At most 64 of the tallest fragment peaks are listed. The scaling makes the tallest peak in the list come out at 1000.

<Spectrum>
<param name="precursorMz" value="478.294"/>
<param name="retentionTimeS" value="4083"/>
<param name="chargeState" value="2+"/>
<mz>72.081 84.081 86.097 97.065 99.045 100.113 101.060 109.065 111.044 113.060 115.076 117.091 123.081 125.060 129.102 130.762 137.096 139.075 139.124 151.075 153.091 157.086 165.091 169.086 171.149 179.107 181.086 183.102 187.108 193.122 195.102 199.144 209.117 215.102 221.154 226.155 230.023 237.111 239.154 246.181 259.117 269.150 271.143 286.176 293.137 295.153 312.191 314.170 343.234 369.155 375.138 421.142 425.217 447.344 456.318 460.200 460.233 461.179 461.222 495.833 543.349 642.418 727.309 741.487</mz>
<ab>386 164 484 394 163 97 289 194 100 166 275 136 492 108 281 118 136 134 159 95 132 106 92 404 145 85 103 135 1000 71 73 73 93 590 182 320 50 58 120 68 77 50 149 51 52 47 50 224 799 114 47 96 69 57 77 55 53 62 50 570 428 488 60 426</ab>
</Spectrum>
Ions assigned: 187.108 a2; 343.234 y3; 215.102 b2; 642.418 y6; 86.097 imm(L/I); 543.349 y5; 741.487 y7; 72.081 imm(V); 226.155 int(PK); 314.170 b3; 84.081 imm(K-17); 171.149 int(VV-28); 456.318 y4; 199.144 int(VV); 246.181 y2; 286.176 a3
Sequence: DVVVSLPKV
How sure: 0.99
Modified residues: none
Calculated mass: 954.5750 Da
Bond coverage: 6 of 8
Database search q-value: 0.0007
Organism: Homo sapiens
Order taken from the database: D1-V2, K8-V9

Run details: Species of origin: Homo sapiens. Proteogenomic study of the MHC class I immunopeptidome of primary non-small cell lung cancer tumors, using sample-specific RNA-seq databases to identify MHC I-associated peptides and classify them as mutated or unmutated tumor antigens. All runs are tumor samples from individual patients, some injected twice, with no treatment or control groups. Sample conditions: material: lung tumor tissue; clinical group: non-small cell lung carcinoma; extract: MHC class I immunoprecipitation (W6/32), eluted peptides. Prep note: protease digestion skipped. These spectra were measured on orbitrap.